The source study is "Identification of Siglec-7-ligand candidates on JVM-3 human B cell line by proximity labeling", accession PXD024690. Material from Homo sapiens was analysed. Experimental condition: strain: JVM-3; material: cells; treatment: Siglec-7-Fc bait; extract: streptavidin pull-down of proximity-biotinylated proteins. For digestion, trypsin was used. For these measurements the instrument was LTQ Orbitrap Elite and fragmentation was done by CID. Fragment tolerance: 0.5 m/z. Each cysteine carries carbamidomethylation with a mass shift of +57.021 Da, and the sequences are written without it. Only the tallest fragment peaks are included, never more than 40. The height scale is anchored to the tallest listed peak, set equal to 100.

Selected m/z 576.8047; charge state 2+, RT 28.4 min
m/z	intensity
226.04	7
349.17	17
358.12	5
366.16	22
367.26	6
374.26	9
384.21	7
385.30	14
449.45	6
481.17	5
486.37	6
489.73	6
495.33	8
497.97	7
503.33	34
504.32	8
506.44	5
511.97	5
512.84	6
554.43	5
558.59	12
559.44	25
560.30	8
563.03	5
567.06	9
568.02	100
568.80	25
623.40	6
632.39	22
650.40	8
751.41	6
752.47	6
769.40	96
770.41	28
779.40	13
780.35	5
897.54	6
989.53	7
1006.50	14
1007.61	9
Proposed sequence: (+27.99)-LNKHEENLK
How sure: 0.90
Lower-ranked matches: none found
Molecular formula: C49H81N15O17; Monoisotopic mass: 1151.5935 Da; Mass error: +1.2 ppm; Share of listed intensity explained: 69%; Protein match: Large ribosomal subunit protein uL29 (RPL35, P42766); Protein positions: 95-103; Protein's organism: Homo sapiens; Neutral mass: 1151.595 Da; Order taken from the database: N7-L8
Annotation:
366.16 b3-H2O+
374.26 y3+
384.21 b3+
385.30 y6++
449.45 y7++
486.37 y4-NH3+
503.33 y4+
506.44 y8++
568.02 precursor-H2O++
632.39 y5+
650.40 b5+
769.40 y6+
770.41 y6+ M+1
779.40 b6+
780.35 b6+ M+1
897.54 y7+
989.53 b8-NH3+
1006.50 b8+
1007.61 b8+ M+1